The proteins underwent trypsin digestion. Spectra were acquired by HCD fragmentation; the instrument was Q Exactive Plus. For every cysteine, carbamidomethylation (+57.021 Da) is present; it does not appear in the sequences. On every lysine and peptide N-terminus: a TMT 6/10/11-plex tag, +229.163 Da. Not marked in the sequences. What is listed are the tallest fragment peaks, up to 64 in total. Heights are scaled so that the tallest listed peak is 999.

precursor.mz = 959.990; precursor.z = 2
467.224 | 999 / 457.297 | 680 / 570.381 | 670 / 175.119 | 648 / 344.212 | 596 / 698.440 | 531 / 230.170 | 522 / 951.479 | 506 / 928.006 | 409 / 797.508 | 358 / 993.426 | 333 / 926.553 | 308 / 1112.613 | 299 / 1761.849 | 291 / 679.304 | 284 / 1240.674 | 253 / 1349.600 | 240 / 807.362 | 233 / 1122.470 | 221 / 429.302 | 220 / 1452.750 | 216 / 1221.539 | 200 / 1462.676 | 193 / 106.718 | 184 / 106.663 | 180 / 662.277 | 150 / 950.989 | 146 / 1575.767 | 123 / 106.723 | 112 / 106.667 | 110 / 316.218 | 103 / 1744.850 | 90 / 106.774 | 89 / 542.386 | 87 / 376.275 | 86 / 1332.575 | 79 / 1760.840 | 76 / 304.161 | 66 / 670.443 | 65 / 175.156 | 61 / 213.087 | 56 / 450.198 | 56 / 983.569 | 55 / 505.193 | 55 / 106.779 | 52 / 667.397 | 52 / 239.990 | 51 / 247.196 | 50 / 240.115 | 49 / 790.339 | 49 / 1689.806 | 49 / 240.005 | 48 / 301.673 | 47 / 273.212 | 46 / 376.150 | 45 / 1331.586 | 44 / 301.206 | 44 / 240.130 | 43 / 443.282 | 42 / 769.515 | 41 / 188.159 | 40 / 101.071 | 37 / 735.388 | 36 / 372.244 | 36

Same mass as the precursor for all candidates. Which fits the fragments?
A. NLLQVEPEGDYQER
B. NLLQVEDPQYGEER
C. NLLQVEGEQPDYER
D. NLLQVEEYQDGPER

(C)

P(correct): 0.99
Fragment ions: 467.224 is y3, 457.297 is b2, 570.381 is b3, 175.119 is y1, 344.212 is b1, 698.440 is b4, 230.170 is tag ion, 951.479 is p-NH3 2+, 797.508 is b5, 993.426 is y8, 926.553 is b6, 1112.613 is b8, 679.304 is y5, 1240.674 is b9, 1349.600 is y11, 807.362 is y6, 1122.470 is y9, 429.302 is a2, 1452.750 is b11, 1221.539 is y10, 1462.676 is y12, 662.277 is y5-NH3, 950.989 is p-H2O 2+, 1575.767 is y13, 316.218 is a1, 1744.850 is b13, 542.386 is a3, 1332.575 is y11-NH3, 304.161 is y2, 670.443 is a4, 213.087 is PD internal, 450.198 is y3-NH3, 983.569 is b7, 505.193 is PDYE internal, 790.339 is y6-NH3, 376.150 is PDY internal, 1331.586 is y11-H2O, 769.515 is a5, 101.071 is immonium Q